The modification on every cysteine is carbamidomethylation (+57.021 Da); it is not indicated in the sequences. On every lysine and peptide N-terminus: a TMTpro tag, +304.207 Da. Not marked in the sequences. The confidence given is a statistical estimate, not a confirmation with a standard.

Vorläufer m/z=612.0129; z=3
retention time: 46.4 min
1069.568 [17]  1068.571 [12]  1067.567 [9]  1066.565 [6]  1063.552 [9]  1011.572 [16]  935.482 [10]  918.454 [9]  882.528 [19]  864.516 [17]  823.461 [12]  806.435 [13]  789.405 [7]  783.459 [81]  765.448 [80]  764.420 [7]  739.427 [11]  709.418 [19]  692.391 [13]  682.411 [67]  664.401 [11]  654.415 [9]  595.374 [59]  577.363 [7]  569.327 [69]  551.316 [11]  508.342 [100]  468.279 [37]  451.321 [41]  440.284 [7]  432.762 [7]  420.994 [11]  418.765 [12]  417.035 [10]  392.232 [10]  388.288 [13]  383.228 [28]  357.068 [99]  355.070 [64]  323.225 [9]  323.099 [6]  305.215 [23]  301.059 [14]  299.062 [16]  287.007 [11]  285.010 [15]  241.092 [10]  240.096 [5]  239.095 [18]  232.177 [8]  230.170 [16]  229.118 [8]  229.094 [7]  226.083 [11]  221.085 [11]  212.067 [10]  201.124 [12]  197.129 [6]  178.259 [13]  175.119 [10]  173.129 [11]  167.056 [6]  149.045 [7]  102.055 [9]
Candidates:
* YTLTVENNSGK (very strong)
Chemical formula: C68[13C]14H134N16[15N]4O26 | Error: +2.1 ppm | Share of listed intensity explained: 59% | Cleavages seen: 10 of 10 | Measured neutral mass: 1833.017 Da | Order not fixed by the main ion series: none
Peaks accounted for: 102.055 immonium E; 173.129 internal-TV-CO; 201.124 internal-TV; 229.094 internal-NN; 229.118 internal-VE; 305.215 cleaved tag; 440.284 a1; 451.321 y1; 468.279 b1; 508.342 y2; 551.316 b2-H2O; 569.327 b2; 577.363 y3-H2O; 595.374 y3; 654.415 a3; 664.401 b3-H2O; 682.411 b3; 692.391 y4-NH3; 709.418 y4; 765.448 b4-H2O; 783.459 b4; 806.435 y5-NH3; 823.461 y5; 864.516 b5-H2O; 882.528 b5; 935.482 y6-NH3; 1011.572 b6

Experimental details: Species of origin: Mus musculus. Experimental condition: material: heart. Proteins were digested with trypsin. Mass spectrometer Orbitrap Fusion Lumos, fragmentation HCD.